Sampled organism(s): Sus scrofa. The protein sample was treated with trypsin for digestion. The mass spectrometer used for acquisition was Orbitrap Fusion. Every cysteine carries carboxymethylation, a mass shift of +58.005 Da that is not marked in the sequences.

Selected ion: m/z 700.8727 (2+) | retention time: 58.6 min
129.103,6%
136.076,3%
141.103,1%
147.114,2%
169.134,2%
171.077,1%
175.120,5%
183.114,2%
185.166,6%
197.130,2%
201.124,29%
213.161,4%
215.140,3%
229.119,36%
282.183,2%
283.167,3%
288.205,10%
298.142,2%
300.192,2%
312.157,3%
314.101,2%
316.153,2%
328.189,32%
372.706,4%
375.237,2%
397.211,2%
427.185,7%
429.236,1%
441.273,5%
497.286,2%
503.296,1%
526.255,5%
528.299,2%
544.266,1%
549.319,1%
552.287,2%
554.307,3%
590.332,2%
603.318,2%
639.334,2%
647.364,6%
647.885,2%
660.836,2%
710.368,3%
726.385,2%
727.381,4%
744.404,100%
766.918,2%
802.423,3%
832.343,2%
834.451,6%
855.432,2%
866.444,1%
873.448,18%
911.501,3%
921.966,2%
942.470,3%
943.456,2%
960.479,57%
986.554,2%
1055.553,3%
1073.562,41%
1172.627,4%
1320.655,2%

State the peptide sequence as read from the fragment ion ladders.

Precursor m/z 700.8727, charge 2+, neutral mass 1399.731 Da.

y ladder, read from the C-terminal end, beginning with water plus a proton (19.018):
y1 175.120: +156.102 = R
y2 288.205: +113.085 = L/I
y3 375.237: +87.032 = S
y4 503.296: +128.059 = Q
y5 590.332: +87.036 = S
y7 744.404: +154.072 = a gap that fits G + P (order open)
y8 873.448: +129.044 = E
y9 960.479: +87.031 = S
y10 1073.562: +113.083 = L/I
y11 1172.627: +99.065 = V
End of the y ladder to MH+: 228.11 = a gap that fits D + L/I, or E + V, or M + P (order open)

b-ion ladder, read starting at the N-terminus, from a single proton (1.007):
b2 229.119: +228.112 = a gap that fits D + L/I, or E + V, or M + P (order open)
b3 328.189: +99.070 = V
b4 441.273: +113.084 = L/I

Together the steps give <228.112>VLSE<154.072>SQSLR, with each open stretch written as its mass. Read L as L or I.

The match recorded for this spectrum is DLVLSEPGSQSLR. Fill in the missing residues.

228.112: DL, 228.111 by calculation
154.072: PG, 154.074 by calculation
Whole peptide: calculated 1399.731 Da, measured 1399.731.

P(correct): 99%
Fragment ions:
- y7, 744.40
- y9, 960.48
- y10, 1073.56
- b2, 229.12
- b3, 328.19
- a2, 201.12
- y8, 873.45
- y2, 288.21
- internal LV-CO, 185.17
- y1, 175.12
- b4, 441.27
- internal LV, 213.16
- y11, 1172.63
- y7²⁺, 372.71
- y7-NH3, 727.38
- y9-H2O, 942.47
- y10-H2O, 1055.55
- y9-NH3, 943.46
- y8-H2O, 855.43
- y3, 375.24
- b6-H2O, 639.33
- y5, 590.33
- y7-H2O, 726.39
- a3, 300.19
- y4, 503.30
- internal VLSE, 429.24